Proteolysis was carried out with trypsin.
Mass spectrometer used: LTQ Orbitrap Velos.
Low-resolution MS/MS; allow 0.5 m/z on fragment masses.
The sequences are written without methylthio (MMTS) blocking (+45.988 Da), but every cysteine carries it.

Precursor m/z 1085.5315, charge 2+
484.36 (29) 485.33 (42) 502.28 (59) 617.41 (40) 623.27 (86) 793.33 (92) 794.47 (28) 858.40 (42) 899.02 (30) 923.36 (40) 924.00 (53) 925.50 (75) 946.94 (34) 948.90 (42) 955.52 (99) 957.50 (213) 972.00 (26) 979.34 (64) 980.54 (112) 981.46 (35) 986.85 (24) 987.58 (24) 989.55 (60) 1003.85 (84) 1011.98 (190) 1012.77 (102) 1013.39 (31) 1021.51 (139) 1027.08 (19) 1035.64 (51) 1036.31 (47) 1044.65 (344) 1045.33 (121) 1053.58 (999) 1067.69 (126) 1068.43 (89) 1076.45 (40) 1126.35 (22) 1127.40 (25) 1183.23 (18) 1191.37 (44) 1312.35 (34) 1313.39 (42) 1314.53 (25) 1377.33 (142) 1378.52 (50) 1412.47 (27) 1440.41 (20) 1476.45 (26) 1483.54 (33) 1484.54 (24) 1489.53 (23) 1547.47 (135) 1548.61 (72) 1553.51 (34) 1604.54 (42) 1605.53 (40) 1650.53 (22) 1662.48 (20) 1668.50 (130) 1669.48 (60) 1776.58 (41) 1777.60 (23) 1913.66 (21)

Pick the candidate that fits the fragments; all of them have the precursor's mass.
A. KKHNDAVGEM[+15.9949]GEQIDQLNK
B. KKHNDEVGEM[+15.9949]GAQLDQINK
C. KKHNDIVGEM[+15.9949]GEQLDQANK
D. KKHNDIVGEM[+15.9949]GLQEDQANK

KKHNDAVGEM[+15.9949]GEQIDQLNK, candidate A. Ion matches (b and y): 26 for A, 18 for B, 9 for C and 9 for D.

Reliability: confident, 99%
Fragment matches: 502.28 is y4 | 617.41 is y5 | 623.27 is b5 | 793.33 is b7 | 794.47 is b7 isotope | 858.40 is y7 | 955.52 is b17++ | 957.50 is y17++ | 979.34 is b9 | 987.58 is y8 | 1021.51 is y18++ | 1044.65 is y9 | 1076.45 is parent-H2O++ | 1126.35 is b10 | 1183.23 is b11 | 1191.37 is y10 | 1312.35 is b12 | 1377.33 is y12 | 1378.52 is y12 isotope | 1412.47 is a13 | 1440.41 is b13 | 1476.45 is y13 | 1547.47 is y14 | 1548.61 is y14 isotope | 1553.51 is b14 | 1650.53 is b15-H2O | 1668.50 is b15 | 1669.48 is b15 isotope | 1776.58 is y16 | 1777.60 is y16 isotope | 1913.66 is y17